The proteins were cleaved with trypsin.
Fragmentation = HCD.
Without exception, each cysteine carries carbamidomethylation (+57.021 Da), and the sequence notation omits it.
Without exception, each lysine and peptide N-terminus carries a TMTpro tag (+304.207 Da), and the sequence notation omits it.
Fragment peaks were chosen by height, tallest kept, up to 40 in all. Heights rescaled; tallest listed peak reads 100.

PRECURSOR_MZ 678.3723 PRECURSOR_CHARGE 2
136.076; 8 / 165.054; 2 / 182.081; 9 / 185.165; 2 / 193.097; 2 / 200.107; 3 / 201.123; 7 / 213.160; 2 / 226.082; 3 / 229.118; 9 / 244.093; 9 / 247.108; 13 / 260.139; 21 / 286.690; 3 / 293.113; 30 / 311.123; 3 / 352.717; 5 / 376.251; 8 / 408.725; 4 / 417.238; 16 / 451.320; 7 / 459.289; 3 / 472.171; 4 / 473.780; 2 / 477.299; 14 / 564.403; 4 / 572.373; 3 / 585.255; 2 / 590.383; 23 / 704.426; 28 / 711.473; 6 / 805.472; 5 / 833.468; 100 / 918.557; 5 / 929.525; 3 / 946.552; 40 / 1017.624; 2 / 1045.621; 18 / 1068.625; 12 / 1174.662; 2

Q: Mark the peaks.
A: imm(Y) (136.08) | y1 (182.08) | int. LV-CO (185.17) | int. VE-CO (201.12) | int. LV (213.16) | int. NE-H2O (226.08) | int. VE (229.12) | int. NE (244.09) | y2-H2O (293.11) | y2 (311.12) | b1 (376.25) | b2-H2O (459.29) | b2 (477.30) | b3-H2O (572.37) | b3 (590.38) | b4 (704.43) | a5 (805.47) | b5 (833.47) | a6 (918.56) | b6-NH3 (929.53) | b6 (946.55) | a7 (1017.62) | b7 (1045.62) | b8 (1174.66)

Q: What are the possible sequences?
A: ATLNELVEY (99%)

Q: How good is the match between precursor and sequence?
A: From the calculated m/z, 678.3725, an error of -0.3 ppm follows.